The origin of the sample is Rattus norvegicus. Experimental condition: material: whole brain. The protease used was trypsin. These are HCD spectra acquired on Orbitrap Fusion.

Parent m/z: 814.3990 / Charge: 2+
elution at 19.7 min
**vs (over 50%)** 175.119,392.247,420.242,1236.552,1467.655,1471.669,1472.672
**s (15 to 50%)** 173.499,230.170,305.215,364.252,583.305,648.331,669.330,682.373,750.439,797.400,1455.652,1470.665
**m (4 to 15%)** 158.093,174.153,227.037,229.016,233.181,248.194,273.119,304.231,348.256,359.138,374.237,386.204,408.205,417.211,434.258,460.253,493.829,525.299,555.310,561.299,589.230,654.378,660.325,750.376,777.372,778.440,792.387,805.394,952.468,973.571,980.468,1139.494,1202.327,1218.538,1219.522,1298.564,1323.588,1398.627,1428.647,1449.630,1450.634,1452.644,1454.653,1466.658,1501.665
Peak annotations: 175.119 (y1), 460.253 (y4), 561.299 (y5), 648.331 (y6), 777.372 (y7), 1139.494 (y10), 1236.552 (y11), 392.247 (b1), 750.376 (b4), 980.468 (b6), 158.093 (y1-NH3), 273.119 (y2-NH3), 386.204 (y3-NH3), 1218.538 (y11-H2O), 1219.522 (y11-NH3), 364.252 (a1), 952.468 (a6), 805.394 (p-H2O++), 359.138 (internal-PC(cam)T), 589.230 (internal-PC(cam)TTE), 305.215 (cleaved tag)
Ranking:
  (tmtpro)-SPC(cam)TTESTGLDR, probability 0.99
Molecular formula: C59[13C]7H111N17[15N]2O26S
Theoretical neutral mass: 1626.7844 Da
Mass error: -0.6 ppm
Explained intensity: 38%
Backbone bonds with an ion: 8 of 11
From protein: Reticulon-3 (Rtn3, Q6RJR6)
Position in protein: 321-332